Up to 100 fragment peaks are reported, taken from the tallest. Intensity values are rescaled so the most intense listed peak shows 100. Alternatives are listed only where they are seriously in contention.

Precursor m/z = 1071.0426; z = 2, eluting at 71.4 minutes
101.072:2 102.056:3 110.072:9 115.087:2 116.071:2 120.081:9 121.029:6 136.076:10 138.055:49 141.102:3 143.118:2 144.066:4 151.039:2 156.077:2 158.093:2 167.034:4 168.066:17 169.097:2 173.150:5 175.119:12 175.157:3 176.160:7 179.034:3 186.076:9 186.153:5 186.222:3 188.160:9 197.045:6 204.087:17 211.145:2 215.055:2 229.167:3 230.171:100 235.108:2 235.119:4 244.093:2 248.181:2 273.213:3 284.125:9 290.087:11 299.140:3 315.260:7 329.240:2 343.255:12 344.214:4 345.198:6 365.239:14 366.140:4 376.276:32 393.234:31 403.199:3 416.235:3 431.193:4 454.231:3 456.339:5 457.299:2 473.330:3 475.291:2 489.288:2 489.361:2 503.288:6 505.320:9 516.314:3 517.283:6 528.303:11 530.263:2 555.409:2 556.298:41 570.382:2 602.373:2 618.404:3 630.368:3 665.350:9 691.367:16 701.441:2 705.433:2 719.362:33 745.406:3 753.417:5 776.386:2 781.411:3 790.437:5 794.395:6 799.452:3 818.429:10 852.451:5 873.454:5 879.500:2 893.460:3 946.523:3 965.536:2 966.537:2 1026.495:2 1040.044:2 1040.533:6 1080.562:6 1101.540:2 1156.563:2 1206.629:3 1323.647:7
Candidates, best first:
* [TMT6plex]-YYYVPADFVEC[Carbamidomethyl]EK[TMT6plex] (99%)
Chemical formula: C95[13C]8H147N17[15N]2O28S
Monoisotopic mass: 2140.0593 Da
Matched intensity: 51%
Bonds covered: 10 of 12
Source protein: Phosphorylase b kinase regulatory subunit beta (Phkb, Q7TSH2)
Position in protein: 401-413
Stretches of unproven order: P5-D7
Peaks accounted for: 230.171 is intact tag, 556.298 is b2, 719.362 is b3, 376.276 is y1, 393.234 is b1, 691.367 is a3, 365.239 is a1, 528.303 is a2, 136.076 is Imm-Y, 818.429 is b4, 505.320 is y2, 284.125 is internal PAD, 665.350 is y3, 120.081 is Imm-F, 1323.647 is y9, 1040.533 is y6, 794.395 is y4, 790.437 is a4, 431.193 is internal PADF, 893.460 is y5, 102.056 is Imm-E, 530.263 is internal PADFV, 1101.540 is b7, 776.386 is y4-H2O

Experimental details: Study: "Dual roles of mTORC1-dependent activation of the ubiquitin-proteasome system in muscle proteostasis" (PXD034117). The biological source of the sample is Mus musculus. Conditions of this sample: material: skeletal muscle. The peptides result from digestion with trypsin. The data come from Q Exactive HF.